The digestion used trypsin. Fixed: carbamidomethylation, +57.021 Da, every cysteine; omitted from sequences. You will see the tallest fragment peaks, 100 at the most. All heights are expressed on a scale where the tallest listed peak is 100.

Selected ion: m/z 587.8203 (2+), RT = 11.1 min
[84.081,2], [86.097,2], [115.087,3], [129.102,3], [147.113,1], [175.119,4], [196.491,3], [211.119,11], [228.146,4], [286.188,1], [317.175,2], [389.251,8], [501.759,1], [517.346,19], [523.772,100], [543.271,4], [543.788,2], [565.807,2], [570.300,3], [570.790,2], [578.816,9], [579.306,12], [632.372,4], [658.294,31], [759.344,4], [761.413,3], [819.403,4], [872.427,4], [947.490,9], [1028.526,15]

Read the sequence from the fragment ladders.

Precursor record: m/z 587.8203 | charge 2+ | neutral mass 1173.626 Da.

The y ladder begins at 19.018 (water plus a proton) and is read from the C-terminus:
y1 147.113: +128.095 = K
y? 517.346: +370.233 = a gap, not read here
y? 632.372: +115.026 = D
y? 761.413: +129.041 = E
y? 947.490: +186.077 = W
Difference between MH+ and the last y ion: 227.14 = a gap that fits A + R, or L/I + N, or Q + V (order open)

b ladder from the N-terminus, baseline proton = 1.007:
b2 228.146: +227.139 = a gap that fits A + R, or L/I + N, or Q + V (order open)
b4 543.271: +315.125 = a gap that fits E + W (order open)
b5 658.294: +115.023 = D
b6 759.344: +101.050 = T
b7 872.427: +113.083 = L/I
b8 1028.526: +156.099 = R
Gap from the last b ion to MH+ - H2O: 128.10 = K

From these steps alone: [227.139 Da]WEDTLRK. I and L are not distinguished.

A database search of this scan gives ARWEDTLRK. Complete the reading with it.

Gap 227.139 -> AR (227.138)
The whole peptide comes to 1173.625 Da, against 1173.626 measured.

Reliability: almost certain, 99%
Marked peaks: 147.113 (y1), 517.346 (y4), 632.372 (y5), 761.413 (y6), 947.490 (y7), 228.146 (b2), 543.271 (b4), 658.294 (b5), 759.344 (b6), 872.427 (b7), 1028.526 (b8), 129.102 (y1-H2O), 286.188 (y2-NH3), 543.788 (y8-NH3++), 211.119 (b2-NH3), 578.816 (parent-H2O++), 579.306 (parent-NH3++), 84.081 (imm. K-NH3), 86.097 (imm. L/I)